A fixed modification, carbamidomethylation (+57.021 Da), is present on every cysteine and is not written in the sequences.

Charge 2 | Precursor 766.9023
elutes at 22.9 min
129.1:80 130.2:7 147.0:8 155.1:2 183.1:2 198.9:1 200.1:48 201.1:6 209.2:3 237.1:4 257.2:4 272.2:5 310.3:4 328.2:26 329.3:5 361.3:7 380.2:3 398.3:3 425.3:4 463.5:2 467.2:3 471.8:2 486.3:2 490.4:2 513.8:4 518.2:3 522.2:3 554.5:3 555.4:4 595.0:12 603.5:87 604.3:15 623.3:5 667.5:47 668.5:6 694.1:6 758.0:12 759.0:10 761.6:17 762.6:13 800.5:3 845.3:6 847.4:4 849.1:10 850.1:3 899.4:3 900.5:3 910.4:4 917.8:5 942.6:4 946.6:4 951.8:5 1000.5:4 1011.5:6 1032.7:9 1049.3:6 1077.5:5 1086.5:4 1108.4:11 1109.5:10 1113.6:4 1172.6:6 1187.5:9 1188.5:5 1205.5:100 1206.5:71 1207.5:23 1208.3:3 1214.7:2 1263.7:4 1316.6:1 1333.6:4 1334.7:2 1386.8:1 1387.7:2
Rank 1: AKKPPGESDFDTIK [99%]
Formula: C68H109N17O23
Calculated monoisotopic mass: 1531.7882 Da
Error: +1.2 ppm
Explained intensity: 67%
Bonds covered: 7 of 13
Protein: Microtubule-associated serine/threonine-protein kinase 1 (Mast1, Q9R1L5)
Residues: 367-380
Protein's organism: Mus musculus
Measured neutral mass: 1531.790 Da
Order taken from the database: A1-K2, G6-D9, F10-D11, T12-I13
Fragment annotation: 129.1 y1-H2O; 147.0 y1; 183.1 b2-NH3; 200.1 b2; 310.3 b3-H2O; 328.2 b3; 361.3 y3; 425.3 b4; 522.2 b5; 603.5 y11^2; 623.3 y5; 667.5 y12^2; 758.0 precursor-H2O^2; 910.4 b9; 1011.5 y9; 1108.4 y10; 1109.5 y10 13C; 1172.6 b11; 1187.5 y11-H2O; 1205.5 y11; 1206.5 y11 13C; 1316.6 y12-NH3; 1333.6 y12; 1334.7 y12 13C

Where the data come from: The sample was sourced from Mus musculus. Recorded for this sample: strain: Swiss; material: brain synaptic membrane fraction; time: postnatal day 15; extract: immunoprecipitation, on-bead tryptic digest. Digestion of the proteins employed trypsin. MS2 spectra: HCD, acquired on Orbitrap Fusion Lumos. Fragment tolerance: 0.5 m/z.